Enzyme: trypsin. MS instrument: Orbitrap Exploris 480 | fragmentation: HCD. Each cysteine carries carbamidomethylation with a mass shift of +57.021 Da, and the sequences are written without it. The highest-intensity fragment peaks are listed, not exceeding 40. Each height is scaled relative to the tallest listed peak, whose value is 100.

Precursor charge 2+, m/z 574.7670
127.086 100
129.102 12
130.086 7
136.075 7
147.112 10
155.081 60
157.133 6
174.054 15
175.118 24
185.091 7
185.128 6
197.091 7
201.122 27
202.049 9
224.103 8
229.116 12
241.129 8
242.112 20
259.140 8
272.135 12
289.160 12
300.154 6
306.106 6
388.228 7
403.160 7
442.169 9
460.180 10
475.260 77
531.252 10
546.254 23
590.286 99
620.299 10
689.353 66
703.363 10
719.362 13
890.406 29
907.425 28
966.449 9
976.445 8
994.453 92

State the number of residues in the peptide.
The peptide is 10 residues long.

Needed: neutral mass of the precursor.
Neutral mass = 2 × (m/z − 1.00728) = 1147.519 Da.

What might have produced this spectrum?
GPSW[+31.9898]VDSVNR (probable, 90%)

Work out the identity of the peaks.
y1: 175.118
y2: 289.160
y3: 388.228
y4: 475.260
y5: 590.286
y6: 689.353
y7: 907.425
y8: 994.453
y9 2+: 546.254
b2: 155.081
b3: 242.112
b4: 460.180
y2-NH3: 272.135
y8-H2O: 976.445
b3-H2O: 224.103
b4-H2O: 442.169
a2: 127.086
internal-PS: 185.091
internal-SW[+31.9898]: 306.106
internal-PSW[+31.9898]: 403.160

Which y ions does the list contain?
y1, y2, y3, y4, y5, y6, y7, y8 and y9.

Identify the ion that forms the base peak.
The ion observed at m/z 127.086 is a2. It represents the first 2 residues (GP), charge 1+, minus CO.

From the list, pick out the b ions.
b2, b3 and b4.